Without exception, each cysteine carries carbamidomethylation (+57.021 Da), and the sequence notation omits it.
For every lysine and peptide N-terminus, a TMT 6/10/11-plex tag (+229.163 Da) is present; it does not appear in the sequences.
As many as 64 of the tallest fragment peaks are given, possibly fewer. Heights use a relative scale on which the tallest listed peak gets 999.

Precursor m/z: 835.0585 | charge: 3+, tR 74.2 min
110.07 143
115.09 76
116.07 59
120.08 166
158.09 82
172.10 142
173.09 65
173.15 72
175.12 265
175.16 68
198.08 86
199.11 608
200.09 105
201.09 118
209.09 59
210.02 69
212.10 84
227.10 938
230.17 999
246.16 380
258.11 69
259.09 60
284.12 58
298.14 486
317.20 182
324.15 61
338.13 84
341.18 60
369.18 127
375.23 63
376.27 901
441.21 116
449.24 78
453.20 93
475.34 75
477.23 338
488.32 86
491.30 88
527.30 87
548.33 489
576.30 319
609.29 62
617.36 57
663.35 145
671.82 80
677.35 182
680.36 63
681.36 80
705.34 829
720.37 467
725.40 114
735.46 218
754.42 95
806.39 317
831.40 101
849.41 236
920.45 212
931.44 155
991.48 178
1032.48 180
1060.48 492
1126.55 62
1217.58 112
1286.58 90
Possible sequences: {"SCVEEPEPEPEAAEGDGDK": "99%"}
Molecular formula: C98[13C]8H165N23[15N]2O42S
Monoisotopic mass: 2502.1474 Da
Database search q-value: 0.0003
Organism: Homo sapiens
Order not fixed by the main ion series: E5-P6, P8-E9, P10-E11
Fragment ions: int EA-CO at 173.09, int EP-CO at 199.11, int EA at 201.09, int EP-H2O at 209.09, int EP at 227.10, cleaved tag at 230.17, y2²⁺ at 246.16, int AEG at 258.11, int EE at 259.09, int PEA at 298.14, b1 at 317.20, int PEP at 324.15, int PEAA at 369.18, y1 at 376.27, a2 at 449.24, int EPEP at 453.20, b2 at 477.23, y2 at 491.30, y3 at 548.33, b3 at 576.30, y10²⁺ at 609.29, y4 at 663.35, a4 at 677.35, b4 at 705.34, y5 at 720.37, y6-H2O at 831.40, y6 at 849.41, y7 at 920.45, b6 at 931.44, y8 at 991.48, a7 at 1032.48, b7 at 1060.48, y10 at 1217.58, b9 at 1286.58

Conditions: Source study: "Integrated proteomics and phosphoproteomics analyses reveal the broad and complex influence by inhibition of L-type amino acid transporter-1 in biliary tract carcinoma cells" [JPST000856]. Species of origin: Homo sapiens. Experimental condition: strain: HuCCT1; material: biliary tract cancer cells; extract: whole proteome. The digesting enzyme was trypsin. Instrument | Q Exactive.